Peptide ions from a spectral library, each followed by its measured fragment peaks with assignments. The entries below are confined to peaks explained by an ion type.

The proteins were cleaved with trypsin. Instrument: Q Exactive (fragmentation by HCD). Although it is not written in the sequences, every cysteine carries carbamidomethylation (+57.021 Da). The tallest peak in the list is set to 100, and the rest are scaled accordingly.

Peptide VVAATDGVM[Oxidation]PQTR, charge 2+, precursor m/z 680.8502
(115.087, 6) "AA-CO internal"
(143.082, 12) "AA internal"
(143.118, 3) "VA-CO internal"
(171.113, 8) "VA internal"
(171.149, 100) "a2"
(173.092, 3) "AT internal"
(175.119, 7) "y1"
(199.144, 89) "b2"
(226.119, 6) "PQ internal"
(242.150, 9) "VAA internal"
(244.129, 7) "AAT internal"
(270.181, 48) "b3"
(276.167, 5) "y2"
(313.223, 5) "a4"
(341.218, 7) "b4"
(343.197, 3) "VAAT internal"
(359.156, 4) "AATD internal"
(484.251, 5) "y4-NH3"
(501.278, 50) "y4"
(501.738, 3) "y9-H2O++"
(537.256, 4) "y10-H2O++"
(572.774, 5) "y11-H2O++"
(584.315, 8) "y5-CH4SO"
(648.313, 25) "y5"
(683.384, 3) "y6-CH4SO"
(740.404, 22) "y7-CH4SO"
(747.381, 6) "y6"
(804.403, 27) "y7"
(855.432, 15) "y8-CH4SO"
(919.430, 22) "y8"
(956.480, 21) "y9-CH4SO"
(1020.478, 29) "y9"
(1027.517, 12) "y10-CH4SO"
(1091.515, 15) "y10"
(1098.554, 28) "y11-CH4SO"
(1144.543, 4) "y11-H2O"
(1162.553, 29) "y11"
Match probability: 99%

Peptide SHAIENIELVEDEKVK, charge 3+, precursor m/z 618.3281
(129.102, 34) "y1-H2O"
(147.113, 11) "y1"
(215.139, 12) "IE-CO internal"
(225.098, 54) "b2"
(243.134, 13) "IE internal"
(296.135, 45) "b3"
(374.276, 12) "y3"
(383.198, 11) "b7++"
(409.219, 26) "b4"
(423.733, 10) "y7++"
(503.319, 19) "y4"
(538.263, 24) "b5"
(652.305, 100) "b6"
(747.388, 64) "y6"
(765.389, 47) "b7"
(846.457, 61) "y7"
(894.432, 53) "b8"
(959.541, 48) "y8"
(1007.515, 16) "b9"
(1088.585, 27) "y9"
Match probability: 99%

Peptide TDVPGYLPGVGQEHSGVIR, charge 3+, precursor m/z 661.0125
(155.081, 37) "PG internal"
(175.119, 17) "y1"
(189.087, 15) "a2"
(217.082, 61) "b2"
(316.150, 7) "b3"
(318.145, 82) "PGY internal"
(431.229, 21) "PGYL internal"
(531.325, 9) "y5"
(555.962, 14) "y16+++"
(556.296, 17) "y16+++ M+1"
(569.802, 8) "y11++"
(618.329, 100) "y12++"
(668.385, 10) "y6"
(674.871, 13) "y13++"
(675.367, 15) "y13++ M+1"
(797.425, 6) "y7"
(833.440, 14) "y16++"
(982.507, 17) "y9"
(1138.600, 8) "y11"
(1235.651, 58) "y12"
Match probability: 99%

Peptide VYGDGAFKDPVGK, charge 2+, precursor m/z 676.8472
(120.081, 9) "immonium F"
(129.102, 36) "y1-H2O"
(130.087, 9) "y1-NH3"
(136.076, 100) "immonium Y"
(147.113, 14) "y1"
(169.134, 9) "PV-CO internal"
(186.124, 11) "y2-H2O"
(197.129, 6) "PV internal"
(204.134, 60) "y2"
(235.144, 91) "a2"
(263.139, 20) "b2"
(301.115, 7) "GDGA internal"
(303.203, 6) "y3"
(400.256, 66) "y4"
(459.756, 6) "y9++"
(515.283, 12) "y5"
(545.781, 16) "y11++"
(627.312, 20) "y12++"
(643.379, 9) "y6"
(790.446, 15) "y7"
(861.484, 6) "y8"
(918.505, 14) "y9"
(953.436, 18) "b9"
(1090.554, 35) "y11"
Match probability: 99%